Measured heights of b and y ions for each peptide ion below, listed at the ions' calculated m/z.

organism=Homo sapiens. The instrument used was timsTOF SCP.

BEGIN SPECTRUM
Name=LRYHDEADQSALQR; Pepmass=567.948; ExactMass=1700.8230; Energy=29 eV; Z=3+
Product m/z,Rel. Int.,ion
270.192,28.15,b2
285.661,40.21,b4++
303.178,21.61,y2
343.174,33.15,b5++
407.696,88.96,b6++
409.212,27.64,y7++
416.262,30.15,y3
433.256,25.12,b3
443.214,58.79,b7++
444.730,35.67,y8++
487.299,47.24,y4
500.728,100.00,b8++
509.252,38.70,y9++
564.757,34.18,b9++
570.315,17.09,b4
574.331,13.06,y5
608.273,49.24,b10++
635.295,50.24,y11++
643.792,26.64,b11++
685.342,24.12,b5
702.389,21.11,y6
764.363,5.53,b13++
814.384,32.67,b6
817.416,10.55,y7
885.421,20.10,b7
1000.448,26.64,b8
END SPECTRUM

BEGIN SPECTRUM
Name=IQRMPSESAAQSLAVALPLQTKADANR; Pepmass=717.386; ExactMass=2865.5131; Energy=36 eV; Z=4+
Product m/z,Rel. Int.,ion
242.150,53.66,b2
313.676,66.16,b5++
337.683,50.00,y6++
357.192,51.46,b6++
360.199,59.57,y3
398.251,56.64,b3
421.713,8.83,b7++
452.236,62.50,y8++
465.229,57.37,b8++
475.226,36.77,y4
500.748,58.11,b9++
508.778,83.84,y9++
529.292,7.35,b4
536.266,52.93,b10++
546.263,36.77,y5
557.304,59.57,y10++
600.296,100.00,b11++
613.846,50.00,y11++
643.812,66.89,b12++
649.365,48.54,y12++
674.358,44.12,y6
698.899,46.31,y13++
700.354,43.38,b13++
713.376,15.44,b6
734.418,50.73,y14++
775.406,39.70,y7
834.476,33.81,y16++
842.419,45.58,b7
898.505,48.54,y17++
903.464,25.73,y8
929.451,97.07,b8
982.535,58.11,b19++
1000.488,13.23,b9
1016.548,24.27,y9
1071.525,19.12,b10
1113.601,7.35,y10
END SPECTRUM

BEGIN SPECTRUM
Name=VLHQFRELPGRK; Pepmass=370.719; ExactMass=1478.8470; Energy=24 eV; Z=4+
Product m/z,Rel. Int.,ion
303.214,50.93,y2
350.219,34.25,b3
360.235,67.58,y3
455.748,78.71,b7++
457.288,100.00,y4
501.796,60.21,y8++
565.825,64.79,y9++
570.372,42.60,y5
634.355,72.22,y10++
699.415,43.53,y6
END SPECTRUM

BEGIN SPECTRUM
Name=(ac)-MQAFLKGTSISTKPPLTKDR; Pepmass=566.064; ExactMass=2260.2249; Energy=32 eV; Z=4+
Product m/z,Rel. Int.,ion
302.117,20.17,b2
365.216,89.06,y6++
373.154,47.07,b3
413.743,100.00,y7++
418.241,86.57,y3
477.790,36.96,y8++
519.289,42.85,y4
528.314,41.19,y9++
560.297,46.22,b10++
571.830,32.76,y10++
628.372,40.33,y11++
632.373,40.33,y5
671.888,63.04,y12++
729.425,55.47,y6
750.923,54.64,y14++
814.970,41.19,y15++
826.478,31.10,y7
954.573,9.24,y8
END SPECTRUM

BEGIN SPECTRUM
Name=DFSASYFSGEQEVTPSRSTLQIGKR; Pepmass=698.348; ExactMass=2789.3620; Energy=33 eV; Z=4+
Product m/z,Rel. Int.,ion
263.103,47.78,b2
303.214,35.67,y2
350.135,13.38,b3
360.235,49.05,y3
421.172,33.76,b4
473.319,29.30,y4
508.204,13.38,b5
601.378,26.12,y5
621.867,100.00,y11++
671.267,33.13,b6
672.391,54.15,y12++
721.926,29.93,y13++
786.447,46.51,y14++
818.336,22.29,b7
850.476,42.04,y15++
914.997,42.04,y16++
943.508,61.77,y17++
987.024,31.84,y18++
1060.558,31.20,y19++
END SPECTRUM

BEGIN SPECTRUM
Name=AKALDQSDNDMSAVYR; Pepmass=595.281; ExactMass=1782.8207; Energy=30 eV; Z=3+
Product m/z,Rel. Int.,ion
271.176,25.00,b3
314.177,32.50,b6++
338.182,39.06,y2
363.684,18.13,y6++
384.261,30.32,b4
437.251,22.81,y3
478.219,20.31,y8++
499.287,29.69,b5
508.288,45.31,y4
529.741,21.56,b10++
595.320,100.00,y5
627.346,6.56,b6
643.278,42.19,y11++
714.378,31.57,b7
726.360,22.19,y6
829.405,15.31,b8
841.387,12.50,y7
955.430,9.69,y8
1058.475,10.31,b10
1070.457,13.44,y9
END SPECTRUM

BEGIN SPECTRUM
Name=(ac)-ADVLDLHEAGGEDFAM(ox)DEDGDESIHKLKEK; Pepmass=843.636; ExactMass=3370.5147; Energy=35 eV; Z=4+
Product m/z,Rel. Int.,ion
229.082,29.32,b2
276.155,42.85,y2
328.150,100.00,b3
391.748,40.60,y6++
404.250,49.63,y3
441.234,44.36,b4
468.227,42.11,b8++
491.806,78.17,y8++
517.334,78.96,y4
532.256,42.85,b10++
556.261,42.11,b5
556.327,88.72,y9++
560.767,43.60,b11++
613.841,32.32,y10++
625.288,64.65,b12++
642.351,83.45,y11++
645.429,32.32,y5
669.345,23.30,b6
682.802,42.11,b13++
699.865,44.36,y12++
756.336,45.12,b14++
764.386,30.83,y13++
782.488,28.56,y6
791.855,49.63,b15++
821.900,75.93,y14++
865.372,37.60,b16++
895.417,39.09,y15++
895.572,8.27,y7
930.936,35.33,y16++
935.447,50.39,b8
982.604,41.36,y8
1004.470,27.08,y17++
1006.484,36.08,b9
1061.984,46.61,y18++
1063.505,22.56,b10
1120.527,23.30,b11
1283.695,55.62,y11
1364.596,24.82,b13
END SPECTRUM

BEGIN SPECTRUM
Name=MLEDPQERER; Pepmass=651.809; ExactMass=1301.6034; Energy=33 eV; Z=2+
Product m/z,Rel. Int.,ion
245.132,41.09,b2
304.162,68.51,y2
374.174,100.00,b3
460.263,65.77,y3
489.201,47.95,b4
814.417,30.13,y6
END SPECTRUM